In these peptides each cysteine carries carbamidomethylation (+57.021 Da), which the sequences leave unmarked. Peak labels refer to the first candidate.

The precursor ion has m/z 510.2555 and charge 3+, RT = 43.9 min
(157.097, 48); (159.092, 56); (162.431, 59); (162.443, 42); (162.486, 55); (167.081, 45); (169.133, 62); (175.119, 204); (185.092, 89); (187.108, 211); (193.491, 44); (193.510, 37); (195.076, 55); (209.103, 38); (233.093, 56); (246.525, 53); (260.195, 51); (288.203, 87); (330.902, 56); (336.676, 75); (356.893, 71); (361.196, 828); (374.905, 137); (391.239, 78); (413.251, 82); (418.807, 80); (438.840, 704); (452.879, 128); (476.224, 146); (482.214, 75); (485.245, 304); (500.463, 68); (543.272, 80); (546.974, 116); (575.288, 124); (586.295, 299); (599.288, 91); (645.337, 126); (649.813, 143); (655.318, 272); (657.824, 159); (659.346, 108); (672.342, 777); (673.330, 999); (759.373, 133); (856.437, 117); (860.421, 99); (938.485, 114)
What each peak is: y_1+ +R at 175.119; y_2+ +W at 361.196; y_3+ +D at 476.224; y_4+ +V at 575.288; y_5+ +P at 672.342; y_5++ at 336.676; y_6+ +S at 759.373; y_7+ +P at 856.437; b_4+ at 485.245; b_5+ +T at 586.295; b_6+ +S at 673.330; b_6-H2O+ at 655.318; internal-SP-CO at 157.097; internal-SP-H2O at 167.081; internal-SP at 185.092; immonium W at 159.092
Putative IDs:
#1 NRVDTSPSPVDWR [99%]
Modifications: none; Mass error: +1.1 ppm; Cleavages seen: 9 of 12; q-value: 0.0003; Observed mass: 1527.745 Da; Order taken from the database: N1-D4

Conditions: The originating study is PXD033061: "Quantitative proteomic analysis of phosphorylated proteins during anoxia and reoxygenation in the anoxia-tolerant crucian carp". Sample organism: Carassius carassius. Sample details: material: brain; extract: phosphopeptides (TiO2 enrichment). The sample was digested using trypsin. Instrument of acquisition: Q Exactive.